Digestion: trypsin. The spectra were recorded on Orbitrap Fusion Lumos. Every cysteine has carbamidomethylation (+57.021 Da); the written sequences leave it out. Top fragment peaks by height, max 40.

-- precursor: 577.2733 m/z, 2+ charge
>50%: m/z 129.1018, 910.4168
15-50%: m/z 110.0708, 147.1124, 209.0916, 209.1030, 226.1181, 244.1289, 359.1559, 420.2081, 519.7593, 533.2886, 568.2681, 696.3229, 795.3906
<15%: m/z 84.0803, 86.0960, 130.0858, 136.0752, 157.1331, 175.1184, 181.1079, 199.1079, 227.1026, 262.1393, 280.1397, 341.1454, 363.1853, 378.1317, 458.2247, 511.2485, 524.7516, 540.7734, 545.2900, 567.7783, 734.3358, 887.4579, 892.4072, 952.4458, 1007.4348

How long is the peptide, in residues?
It contains 10 residues.

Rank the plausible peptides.
DKDVM(+31.99)LGTDK
Reliability: probable

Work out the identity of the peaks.
84.0803 immonium K-NH3
86.0960 immonium L/I
129.1018 y1-H2O
130.0858 y1-NH3
147.1124 y1
226.1181 b2-H2O
227.1026 b2-NH3
244.1289 b2
262.1393 y2
341.1454 b3-H2O
359.1559 b3
363.1853 y3
378.1317 internal DVM(+31.99)
420.2081 y4
458.2247 b4
511.2485 y9-NH3^2+
519.7593 y9^2+
533.2886 y5
568.2681 p-H2O^2+
696.3229 y6
734.3358 b6
795.3906 y7
892.4072 b8
910.4168 y8
1007.4348 b9

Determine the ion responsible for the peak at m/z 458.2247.
At m/z 458.2247: b4, corresponding to the first 4 residues (DKDV), charge 1+.